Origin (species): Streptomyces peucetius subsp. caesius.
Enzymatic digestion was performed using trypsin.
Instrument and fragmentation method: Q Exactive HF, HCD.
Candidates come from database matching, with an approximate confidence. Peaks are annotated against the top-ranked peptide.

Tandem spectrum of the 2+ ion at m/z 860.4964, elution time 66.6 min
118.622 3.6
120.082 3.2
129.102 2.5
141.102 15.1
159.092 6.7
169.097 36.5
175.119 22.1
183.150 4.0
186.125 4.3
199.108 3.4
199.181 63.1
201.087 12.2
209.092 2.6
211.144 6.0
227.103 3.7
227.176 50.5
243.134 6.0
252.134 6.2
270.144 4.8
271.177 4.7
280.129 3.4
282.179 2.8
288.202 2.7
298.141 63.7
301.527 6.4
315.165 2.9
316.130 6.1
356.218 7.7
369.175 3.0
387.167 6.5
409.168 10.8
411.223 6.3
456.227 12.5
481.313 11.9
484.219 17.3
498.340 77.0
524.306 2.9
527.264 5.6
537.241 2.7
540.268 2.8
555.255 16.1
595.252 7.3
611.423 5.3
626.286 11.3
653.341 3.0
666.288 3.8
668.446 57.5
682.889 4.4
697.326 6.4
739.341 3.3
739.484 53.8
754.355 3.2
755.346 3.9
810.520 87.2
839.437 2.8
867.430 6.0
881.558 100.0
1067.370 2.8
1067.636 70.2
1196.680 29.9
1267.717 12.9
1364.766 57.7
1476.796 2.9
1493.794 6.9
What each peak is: internal PA-CO = 141.102 | imm(W) = 159.092 | internal PA = 169.097 | y1 = 175.119 | internal IP-CO = 183.150 | internal EP-CO = 199.108 | a2 = 199.181 | internal AE = 201.087 | internal EP-H2O = 209.092 | internal IP = 211.144 | internal EP = 227.103 | b2 = 227.176 | internal LE = 243.134 | y2-NH3 = 271.177 | internal EPA-H2O = 280.129 | y2 = 288.202 | internal EPA = 298.141 | internal EW = 316.130 | b3 = 356.218 | internal AEW = 387.167 | internal LEPA = 411.223 | y4-NH3 = 481.313 | internal PAEW = 484.219 | y4 = 498.340 | b5 = 524.306 | internal PAEWA = 555.255 | y5 = 611.423 | y6 = 668.446 | y13++ = 682.889 | y7 = 739.484 | y8 = 810.520 | b7 = 839.437 | y9 = 881.558 | y10 = 1067.636 | y11 = 1196.680 | y12 = 1267.717 | y13 = 1364.766 | y14-NH3 = 1476.796
Suggested sequence: LLEPAEWAAAGIPLLR [99%]
Modified residues: none
Precursor error: +3.7 ppm
Backbone bonds with an ion: 13 of 15
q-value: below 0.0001
Protein: Uncharacterized protein (OGH68_27765, A0ABY6IG43)
Protein positions: 26-41
Order taken from the database: P13-L14